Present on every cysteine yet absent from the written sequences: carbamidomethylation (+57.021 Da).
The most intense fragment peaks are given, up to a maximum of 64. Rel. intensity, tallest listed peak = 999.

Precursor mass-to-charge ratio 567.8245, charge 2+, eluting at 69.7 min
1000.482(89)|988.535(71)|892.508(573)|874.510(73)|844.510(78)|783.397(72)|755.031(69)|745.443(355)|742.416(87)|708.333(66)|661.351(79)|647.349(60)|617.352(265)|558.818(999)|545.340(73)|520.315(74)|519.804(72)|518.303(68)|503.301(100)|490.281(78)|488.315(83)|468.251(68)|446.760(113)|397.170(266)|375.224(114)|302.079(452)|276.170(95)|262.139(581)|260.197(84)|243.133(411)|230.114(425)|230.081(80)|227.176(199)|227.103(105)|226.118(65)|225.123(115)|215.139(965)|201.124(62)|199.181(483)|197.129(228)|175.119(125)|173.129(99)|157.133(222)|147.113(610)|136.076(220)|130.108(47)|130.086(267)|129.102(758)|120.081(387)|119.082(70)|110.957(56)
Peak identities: 147.113 is y1 +K, 262.139 is y2 +D, 375.224 is y3 +I, 488.315 is y4 +I, 617.352 is y5 +E, 745.443 is y6 +K, 892.508 is y7 +F, 446.760 is y7++, 503.301 is y8++ +L, 243.133 is b2 +EL, 518.303 is b4 +FK, 647.349 is b5 +E, 988.535 is b8 +IID, 129.102 is y1-H2O, 130.086 is y1-NH3, 874.510 is y7-H2O, 225.123 is b2-H2O, 742.416 is b6-H2O, 215.139 is a2, 558.818 is parent-H2O++, 199.181 is int II-CO, 227.176 is int II, 276.170 is int FK, 120.081 is imm. F
Top candidate: ELFKEIIDK (prob. 99%)
Mods: none
Chemical formula: C53H87N11O16
Mass error: +1.1 ppm
Backbone bonds with an ion: 8 of 8
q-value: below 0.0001
Protein's organism: Liquorilactobacillus hordei
Precursor neutral mass: 1133.634 Da

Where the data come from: Recorded for this sample: organism: Liquorilactobacillus hordei; strain: TMW 1.1822; material: whole culture cells; treatment: none (single culture); time: 10 hour; medium: water kefir medium. The peptides come from proteins digested with trypsin. Instrument used: Q Exactive HF. Fragmentation used: HCD.